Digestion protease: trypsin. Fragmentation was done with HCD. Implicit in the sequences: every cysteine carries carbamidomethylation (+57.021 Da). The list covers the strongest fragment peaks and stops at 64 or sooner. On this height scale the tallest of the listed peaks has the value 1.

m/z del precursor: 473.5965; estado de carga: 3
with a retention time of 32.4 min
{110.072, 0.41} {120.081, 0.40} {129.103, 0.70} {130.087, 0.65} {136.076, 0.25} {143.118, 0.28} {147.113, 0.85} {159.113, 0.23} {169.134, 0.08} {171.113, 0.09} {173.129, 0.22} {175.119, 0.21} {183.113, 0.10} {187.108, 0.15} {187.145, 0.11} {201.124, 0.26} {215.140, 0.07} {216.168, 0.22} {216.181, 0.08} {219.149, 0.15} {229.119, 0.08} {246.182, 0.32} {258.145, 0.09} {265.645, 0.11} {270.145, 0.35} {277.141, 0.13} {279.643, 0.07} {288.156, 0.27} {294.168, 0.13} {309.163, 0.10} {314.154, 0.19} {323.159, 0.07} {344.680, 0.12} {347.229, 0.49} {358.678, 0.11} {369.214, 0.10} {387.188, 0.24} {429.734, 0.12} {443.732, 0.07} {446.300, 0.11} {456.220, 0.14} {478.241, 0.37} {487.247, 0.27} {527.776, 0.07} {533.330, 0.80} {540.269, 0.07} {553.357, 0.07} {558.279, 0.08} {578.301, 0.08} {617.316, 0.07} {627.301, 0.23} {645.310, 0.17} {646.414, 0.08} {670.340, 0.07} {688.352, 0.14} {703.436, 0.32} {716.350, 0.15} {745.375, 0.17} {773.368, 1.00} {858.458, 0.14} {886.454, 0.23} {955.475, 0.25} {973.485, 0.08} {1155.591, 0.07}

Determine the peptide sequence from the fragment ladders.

Precursor m/z = 473.5965, charge = 3+, neutral mass = 1417.768 Da.

y fragments, read from the C-terminus, starting with one water and one proton (19.018):
y1 147.113: +128.095 = K
y2 246.182: +99.069 = V
y3 347.229: +101.047 = T
y4 446.300: +99.071 = V
y5 533.330: +87.030 = S
y6 646.414: +113.084 = L/I
y7 703.436: +57.022 = G
The whole peptide (MH+) lies 715.34 above the last y ion, matching residues left unassigned

Series: b; read from: N-terminus; start: a proton (1.007):
b2 294.168: +293.161 = a gap, perhaps H + R
b4 558.279: +264.111 = a gap, perhaps T + Y
b5 645.310: +87.031 = S
b6 716.350: +71.040 = A
b7 773.368: +57.018 = G
b8 886.454: +113.086 = L/I
b9 973.485: +87.031 = S

The steps fix (293.161 Da)(264.111 Da)SAGLSVTVK, where a mass stands for residues that they leave open. Leu and Ile weigh the same, so both are written L.

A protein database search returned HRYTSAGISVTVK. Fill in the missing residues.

HR weighs 293.160, for the gap of 293.161.
YT weighs 264.111, for the gap of 264.111.
The peptide's calculated mass is 1417.768 Da.

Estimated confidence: firm, 99%
Assigned peaks:
147.11  y1
246.18  y2
347.23  y3
446.30  y4
533.33  y5
646.41  y6
703.44  y7
294.17  b2
229.12  b3^2
558.28  b4
279.64  b4^2
645.31  b5
323.16  b5^2
716.35  b6
358.68  b6^2
773.37  b7
387.19  b7^2
886.45  b8
443.73  b8^2
973.49  b9
487.25  b9^2
129.10  y1-18
130.09  y1-17
215.14  y4-17^2
277.14  b2-17
540.27  b4-18
627.30  b5-18
314.15  b5-18^2
955.48  b9-18
478.24  b9-18^2
527.78  b10-18^2
1155.59  b11-18
578.30  b11-18^2
617.32  a5
688.35  a6
745.38  a7
858.46  a8
143.12  int GI-28
159.11  int SV-28
171.11  int GI
173.13  int IS-28
183.11  int IS-18
187.11  int SV
201.12  int IS
258.15  int GIS
270.15  int SVT-18
288.16  int SVT
110.07  Imm-H
136.08  Imm-Y